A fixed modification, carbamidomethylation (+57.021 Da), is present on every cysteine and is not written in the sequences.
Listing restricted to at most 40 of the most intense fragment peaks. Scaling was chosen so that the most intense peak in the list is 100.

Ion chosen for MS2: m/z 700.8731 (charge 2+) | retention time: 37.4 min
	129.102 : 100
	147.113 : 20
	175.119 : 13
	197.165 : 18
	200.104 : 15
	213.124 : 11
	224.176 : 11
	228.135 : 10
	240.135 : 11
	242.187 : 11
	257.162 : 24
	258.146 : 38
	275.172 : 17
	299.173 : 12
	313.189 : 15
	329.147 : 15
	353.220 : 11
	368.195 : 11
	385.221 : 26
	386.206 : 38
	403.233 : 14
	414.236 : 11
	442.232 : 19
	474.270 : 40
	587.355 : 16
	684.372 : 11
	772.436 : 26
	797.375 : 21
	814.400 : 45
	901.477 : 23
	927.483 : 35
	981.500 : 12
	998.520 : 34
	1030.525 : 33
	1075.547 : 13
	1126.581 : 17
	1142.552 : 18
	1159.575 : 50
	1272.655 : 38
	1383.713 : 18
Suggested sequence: KLEEEANLAQQK (confidence 99%)
Formula: C59H101N17O22; Calculated monoisotopic mass: 1399.7307 Da; Share of listed intensity explained: 83%; From protein: Dynein regulatory complex protein 1 (g.11809, A0A1B6H2U9); Location: 119-130; Measured neutral mass: 1399.732 Da; Order taken from the database: A6-N7
Fragment annotation:
	129.102 : 100 y1-18
	147.113 : 20 y1
	175.119 : 13 unknown
	197.165 : 18 unknown
	200.104 : 15 int(AQ)
	213.124 : 11 unknown
	224.176 : 11 b2-18
	228.135 : 10 int(NL)
	240.135 : 11 unknown
	242.187 : 11 b2
	257.162 : 24 y2-18
	258.146 : 38 y2-17
	275.172 : 17 y2
	299.173 : 12 int(ANL)
	313.189 : 15 int(LAQ)
	329.147 : 15 unknown
	353.220 : 11 b3-18
	368.195 : 11 unknown
	385.221 : 26 y3-18
	386.206 : 38 y3-17
	403.233 : 14 y3
	414.236 : 11 unknown
	442.232 : 19 unknown
	474.270 : 40 y4
	587.355 : 16 y5
	684.372 : 11 y6-17
	772.436 : 26 y7
	797.375 : 21 b7-17
	814.400 : 45 b7
	901.477 : 23 y8
	927.483 : 35 b8
	981.500 : 12 b9-17
	998.520 : 34 b9
	1030.525 : 33 y9
	1075.547 : 13 unknown
	1126.581 : 17 b10
	1142.552 : 18 unknown
	1159.575 : 50 y10
	1272.655 : 38 y11
	1383.713 : 18 unknown

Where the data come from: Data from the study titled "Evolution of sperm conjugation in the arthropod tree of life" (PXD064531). Sample details: organism: Cuerna striata; material: spermatostyles (pooled from several males); extract: SDS-PAGE gel slice, in-gel tryptic digest; fraction: gel slice 2. The digestion used trypsin. Mass spectrometer used: Orbitrap Fusion Lumos.